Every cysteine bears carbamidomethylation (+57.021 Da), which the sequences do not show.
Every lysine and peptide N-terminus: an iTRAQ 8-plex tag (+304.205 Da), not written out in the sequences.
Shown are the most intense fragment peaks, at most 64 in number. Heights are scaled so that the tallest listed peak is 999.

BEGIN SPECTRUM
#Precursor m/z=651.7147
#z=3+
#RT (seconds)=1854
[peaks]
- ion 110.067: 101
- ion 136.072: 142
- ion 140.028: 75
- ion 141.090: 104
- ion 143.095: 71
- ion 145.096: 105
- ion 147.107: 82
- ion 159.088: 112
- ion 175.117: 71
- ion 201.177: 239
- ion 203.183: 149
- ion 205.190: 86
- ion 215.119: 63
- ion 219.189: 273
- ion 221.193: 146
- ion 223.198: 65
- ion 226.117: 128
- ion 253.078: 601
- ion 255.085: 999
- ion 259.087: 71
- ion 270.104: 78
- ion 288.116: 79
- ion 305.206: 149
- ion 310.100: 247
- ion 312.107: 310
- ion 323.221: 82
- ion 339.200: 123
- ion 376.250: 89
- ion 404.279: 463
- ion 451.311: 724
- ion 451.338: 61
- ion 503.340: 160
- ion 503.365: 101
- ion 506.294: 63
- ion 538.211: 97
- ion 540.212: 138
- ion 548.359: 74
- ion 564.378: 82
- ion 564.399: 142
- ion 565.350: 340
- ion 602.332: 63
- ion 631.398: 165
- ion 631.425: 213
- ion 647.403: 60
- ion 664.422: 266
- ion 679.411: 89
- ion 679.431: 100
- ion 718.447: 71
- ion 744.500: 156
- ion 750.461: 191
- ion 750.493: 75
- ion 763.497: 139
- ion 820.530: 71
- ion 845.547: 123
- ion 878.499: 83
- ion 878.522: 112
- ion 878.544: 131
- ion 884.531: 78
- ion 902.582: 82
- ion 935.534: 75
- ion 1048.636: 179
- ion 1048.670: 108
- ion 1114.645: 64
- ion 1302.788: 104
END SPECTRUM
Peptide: VVQLTGETAADLK
Est. probability: 99%
PTMs: only the fixed ones | Precursor mass error: -9.3 ppm | Intensity explained: 24% | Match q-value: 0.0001 | Measured neutral mass: 1952.122 Da
Peak identities: 288.116 = int TGE, 404.279 = b1, 451.311 = y1, 503.340 = b2, 564.399 = y2, 631.398 = b3, 679.431 = y3, 744.500 = b4, 750.461 = y4, 845.547 = b5, 884.531 = b6-18, 1114.645 = b8-18

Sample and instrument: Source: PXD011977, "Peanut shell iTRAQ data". Sample: Arachis hypogaea. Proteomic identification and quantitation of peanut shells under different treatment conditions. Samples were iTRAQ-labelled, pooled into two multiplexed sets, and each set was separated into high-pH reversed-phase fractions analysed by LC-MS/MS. Proteins were cut into peptides with trypsin. Mass spectrometer: TripleTOF 5600.